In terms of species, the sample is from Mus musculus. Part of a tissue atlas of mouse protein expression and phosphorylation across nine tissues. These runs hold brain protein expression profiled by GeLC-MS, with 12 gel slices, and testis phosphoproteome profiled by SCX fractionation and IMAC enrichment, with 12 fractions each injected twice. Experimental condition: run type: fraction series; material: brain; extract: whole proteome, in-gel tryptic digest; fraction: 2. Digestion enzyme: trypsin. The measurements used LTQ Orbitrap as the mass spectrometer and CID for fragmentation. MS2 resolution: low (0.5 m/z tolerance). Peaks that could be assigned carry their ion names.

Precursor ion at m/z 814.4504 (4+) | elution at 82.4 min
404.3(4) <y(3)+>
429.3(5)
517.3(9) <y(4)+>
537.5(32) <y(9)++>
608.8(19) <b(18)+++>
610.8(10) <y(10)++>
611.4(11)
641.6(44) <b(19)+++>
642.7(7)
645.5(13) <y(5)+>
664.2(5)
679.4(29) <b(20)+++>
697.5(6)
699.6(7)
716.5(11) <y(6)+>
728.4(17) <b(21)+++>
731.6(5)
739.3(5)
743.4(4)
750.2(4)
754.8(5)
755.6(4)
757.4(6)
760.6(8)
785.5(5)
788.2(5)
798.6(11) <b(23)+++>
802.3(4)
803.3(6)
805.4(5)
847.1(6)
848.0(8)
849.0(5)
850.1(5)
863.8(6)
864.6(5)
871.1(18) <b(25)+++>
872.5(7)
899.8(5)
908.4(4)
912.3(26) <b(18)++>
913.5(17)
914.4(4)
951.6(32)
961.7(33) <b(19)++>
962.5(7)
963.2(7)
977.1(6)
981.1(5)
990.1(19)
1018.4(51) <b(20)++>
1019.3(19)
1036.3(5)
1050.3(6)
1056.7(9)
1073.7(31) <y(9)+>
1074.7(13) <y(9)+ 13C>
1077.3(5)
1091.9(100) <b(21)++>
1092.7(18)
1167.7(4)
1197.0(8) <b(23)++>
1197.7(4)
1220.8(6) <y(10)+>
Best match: AIVTHSIHSAIHSIGGIQVLFPLFAQLDNR (90%)
Modified residues: none; Chemical formula: C149H236N42O40; Mass error: +0.0 ppm; Cleavages seen: 9 of 29; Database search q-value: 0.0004; Residues whose order the peaks leave open: A1-Q18, P22-L23, D28-R30